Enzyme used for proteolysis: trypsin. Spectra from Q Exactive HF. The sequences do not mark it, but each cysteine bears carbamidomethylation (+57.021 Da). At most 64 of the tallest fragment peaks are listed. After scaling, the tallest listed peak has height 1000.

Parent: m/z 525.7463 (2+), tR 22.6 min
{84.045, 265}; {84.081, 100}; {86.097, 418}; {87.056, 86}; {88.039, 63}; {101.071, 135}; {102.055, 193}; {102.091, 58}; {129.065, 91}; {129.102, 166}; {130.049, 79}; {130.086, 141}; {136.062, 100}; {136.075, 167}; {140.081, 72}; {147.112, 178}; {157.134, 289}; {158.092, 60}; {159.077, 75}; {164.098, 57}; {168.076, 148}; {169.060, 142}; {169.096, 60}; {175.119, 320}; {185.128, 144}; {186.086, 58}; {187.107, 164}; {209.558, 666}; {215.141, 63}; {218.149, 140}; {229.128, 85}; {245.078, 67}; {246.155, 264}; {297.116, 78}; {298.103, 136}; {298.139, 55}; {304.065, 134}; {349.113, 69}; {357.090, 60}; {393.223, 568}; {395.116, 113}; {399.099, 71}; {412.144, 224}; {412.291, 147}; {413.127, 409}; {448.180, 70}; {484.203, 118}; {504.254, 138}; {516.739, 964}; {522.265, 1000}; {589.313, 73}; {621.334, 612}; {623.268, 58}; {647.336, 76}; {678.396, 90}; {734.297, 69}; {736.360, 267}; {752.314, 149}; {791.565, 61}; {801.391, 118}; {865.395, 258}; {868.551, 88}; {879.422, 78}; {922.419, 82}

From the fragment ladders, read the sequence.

Converting the precursor at m/z 525.7463 (2+) to neutral mass gives 1049.478 Da.

y-ion ladder, read starting at the C-terminus, from H2O plus a proton (19.018):
y1 175.119: +156.101 = R
y2 246.155: +71.036 = A
y3 393.223: +147.068 = F
y4 522.265: +129.042 = E
y5 621.334: +99.069 = V
y6 736.360: +115.026 = D
y7 865.395: +129.035 = E
y8 922.419: +57.024 = G
Subtracting the last y ion from MH+: 128.07 = Q

The spectrum matches QGEDVEFAR, whose calculated mass is 1049.478 Da.

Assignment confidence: high
Fragment annotation:
y4: 522.265
precursor-H2O 2+: 516.739
y5: 621.334
y3: 393.223
b4-NH3: 413.127
y1: 175.119
y6: 736.360
imm. E-H2O: 84.045
y2: 246.155
y7: 865.395
b4-H2O: 412.144
imm. E: 102.055
b2-H2O: 168.076
b2-NH3: 169.060
y4-H2O: 504.254
b3-NH3: 298.103
a1: 101.071
y2-NH3: 229.128
y8: 922.419
b3-H2O: 297.116
internal ED: 245.078
imm. D: 88.039
a2: 158.092
b2: 186.086